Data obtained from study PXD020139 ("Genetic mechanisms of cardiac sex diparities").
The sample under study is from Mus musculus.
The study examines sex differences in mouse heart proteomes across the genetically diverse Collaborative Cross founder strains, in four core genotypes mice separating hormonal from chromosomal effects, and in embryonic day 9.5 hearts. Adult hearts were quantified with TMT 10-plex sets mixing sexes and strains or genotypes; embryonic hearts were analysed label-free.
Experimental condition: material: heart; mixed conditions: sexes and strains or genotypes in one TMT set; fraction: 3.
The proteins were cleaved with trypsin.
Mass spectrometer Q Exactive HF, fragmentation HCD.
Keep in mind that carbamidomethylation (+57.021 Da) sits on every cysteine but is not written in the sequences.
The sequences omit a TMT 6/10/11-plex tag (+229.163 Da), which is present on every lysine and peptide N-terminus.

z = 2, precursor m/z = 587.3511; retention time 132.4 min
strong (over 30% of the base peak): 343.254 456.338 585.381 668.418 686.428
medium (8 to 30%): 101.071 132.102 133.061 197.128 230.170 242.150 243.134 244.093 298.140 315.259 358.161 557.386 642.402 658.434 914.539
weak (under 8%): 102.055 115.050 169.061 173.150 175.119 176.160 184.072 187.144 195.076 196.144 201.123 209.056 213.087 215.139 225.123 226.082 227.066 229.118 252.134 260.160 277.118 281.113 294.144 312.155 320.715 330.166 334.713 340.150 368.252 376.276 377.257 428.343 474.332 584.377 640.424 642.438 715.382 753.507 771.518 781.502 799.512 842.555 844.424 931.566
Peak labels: 101.071 immonium Q | 102.055 immonium E | 132.102 y1 | 187.144 TI-CO internal | 197.128 TI-H2O internal | 201.123 ID-CO internal | 215.139 TI internal | 229.118 ID internal | 230.170 cleaved tag | 242.150 y2-H2O | 243.134 y2-NH3 | 244.093 DQ internal | 260.160 y2 | 312.155 TID-H2O internal | 315.259 a1 | 330.166 TID internal | 343.254 b1 | 358.161 y3-NH3 | 428.343 a2 | 456.338 b2 | 557.386 a3 | 585.381 b3 | 658.434 a4 | 668.418 b4-H2O | 686.428 b4 | 771.518 a5 | 781.502 b5-H2O | 799.512 b5 | 914.539 b6
ID: LLETIDQL
Certainty: high
Elemental formula: C50[13C]4H93N10[15N]O17; Mass error: +1.8 ppm; Intensity explained: 80%; Bonds covered: 7 of 7; Precursor neutral mass: 1172.688 Da; Termini: one end was not made by the enzyme; Residues the ladder does not order: none